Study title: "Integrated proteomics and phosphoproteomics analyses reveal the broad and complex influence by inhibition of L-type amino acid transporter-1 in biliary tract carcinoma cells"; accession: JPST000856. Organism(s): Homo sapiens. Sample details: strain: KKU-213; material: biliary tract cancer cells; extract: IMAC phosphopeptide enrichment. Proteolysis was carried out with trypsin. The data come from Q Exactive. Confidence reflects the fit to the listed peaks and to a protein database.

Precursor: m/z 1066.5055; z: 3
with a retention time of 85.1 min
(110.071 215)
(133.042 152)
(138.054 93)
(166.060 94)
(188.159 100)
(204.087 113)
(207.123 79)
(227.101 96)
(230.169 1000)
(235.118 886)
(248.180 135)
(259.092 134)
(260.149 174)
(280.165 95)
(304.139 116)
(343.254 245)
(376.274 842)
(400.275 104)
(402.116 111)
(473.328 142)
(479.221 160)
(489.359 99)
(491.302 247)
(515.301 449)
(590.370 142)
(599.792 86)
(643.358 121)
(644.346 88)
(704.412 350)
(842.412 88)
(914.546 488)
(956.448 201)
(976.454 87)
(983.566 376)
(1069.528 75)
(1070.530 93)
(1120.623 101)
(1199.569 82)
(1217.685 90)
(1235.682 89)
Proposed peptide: [TMT6plex]-IGNEES[Phospho]DLEEAC[Carbamidomethyl]ILPHS[Phospho]PINVDK[TMT6plex] 0.99
Mass error: +4.4 ppm | Intensity explained: 72% | Cleavages seen: 8 of 22 | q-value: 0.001 | Neutral mass: 3196.495 Da | Order not shown by the fragments: N3-E4, E5-S17, P18-I19
Labelled peaks:
(110.071 215) (imm(H))
(133.042 152) (imm(C(cam)))
(138.054 93) (none)
(166.060 94) (none)
(188.159 100) (none)
(204.087 113) (none)
(207.123 79) (int PH-CO)
(227.101 96) (none)
(230.169 1000) (whole tag)
(235.118 886) (int PH)
(248.180 135) (none)
(259.092 134) (int EE)
(260.149 174) (none)
(280.165 95) (none)
(304.139 116) (none)
(343.254 245) (b1)
(376.274 842) (y1)
(400.275 104) (b2)
(402.116 111) (int PHS[Phospho])
(473.328 142) (none)
(479.221 160) (none)
(489.359 99) (none)
(491.302 247) (y2)
(515.301 449) (none)
(590.370 142) (y3)
(599.792 86) (none)
(643.358 121) (b4)
(644.346 88) (none)
(704.412 350) (y4)
(842.412 88) (none)
(914.546 488) (y6)
(956.448 201) (b7-H3PO4)
(976.454 87) (none)
(983.566 376) (y7-H3PO4)
(1069.528 75) (b8-H3PO4)
(1070.530 93) (b8-H3PO4 isotope)
(1120.623 101) (y8-H3PO4)
(1199.569 82) (none)
(1217.685 90) (y9-H3PO4)
(1235.682 89) (none)